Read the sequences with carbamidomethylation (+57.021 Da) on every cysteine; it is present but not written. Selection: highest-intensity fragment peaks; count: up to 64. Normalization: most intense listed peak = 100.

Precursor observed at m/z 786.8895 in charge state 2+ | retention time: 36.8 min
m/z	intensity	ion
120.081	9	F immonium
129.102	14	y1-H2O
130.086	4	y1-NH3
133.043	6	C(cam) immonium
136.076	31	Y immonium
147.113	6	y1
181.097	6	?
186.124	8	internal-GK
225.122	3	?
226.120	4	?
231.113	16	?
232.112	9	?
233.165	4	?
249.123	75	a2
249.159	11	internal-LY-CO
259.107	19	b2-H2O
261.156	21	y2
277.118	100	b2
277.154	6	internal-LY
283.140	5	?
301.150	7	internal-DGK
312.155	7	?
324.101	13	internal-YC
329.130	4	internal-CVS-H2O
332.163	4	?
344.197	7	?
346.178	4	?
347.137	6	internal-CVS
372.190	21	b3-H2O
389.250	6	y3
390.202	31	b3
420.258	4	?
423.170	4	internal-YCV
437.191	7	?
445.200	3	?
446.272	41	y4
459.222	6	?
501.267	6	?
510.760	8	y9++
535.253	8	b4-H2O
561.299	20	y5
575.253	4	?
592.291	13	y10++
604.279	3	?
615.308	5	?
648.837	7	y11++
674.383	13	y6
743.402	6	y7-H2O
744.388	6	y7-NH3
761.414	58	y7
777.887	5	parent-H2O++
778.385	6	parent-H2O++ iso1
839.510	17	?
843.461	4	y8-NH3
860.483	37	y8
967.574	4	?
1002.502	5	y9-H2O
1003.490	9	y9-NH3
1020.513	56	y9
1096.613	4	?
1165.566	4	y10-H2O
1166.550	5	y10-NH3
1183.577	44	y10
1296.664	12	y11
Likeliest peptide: EFLYCVSLDGKNK (confident)
PTMs: only the fixed ones; Elemental formula: C70H109N17O22S; Precursor mass error: -0.6 ppm; Explained intensity: 85%; Backbone bonds with an ion: 11 of 12; Neutral mass: 1571.764 Da

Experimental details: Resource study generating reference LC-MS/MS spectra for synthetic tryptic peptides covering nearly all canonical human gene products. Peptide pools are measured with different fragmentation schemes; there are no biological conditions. Conditions of this sample: run type: standard. Fragmentation: HCD. Sample: chemically synthesised peptides.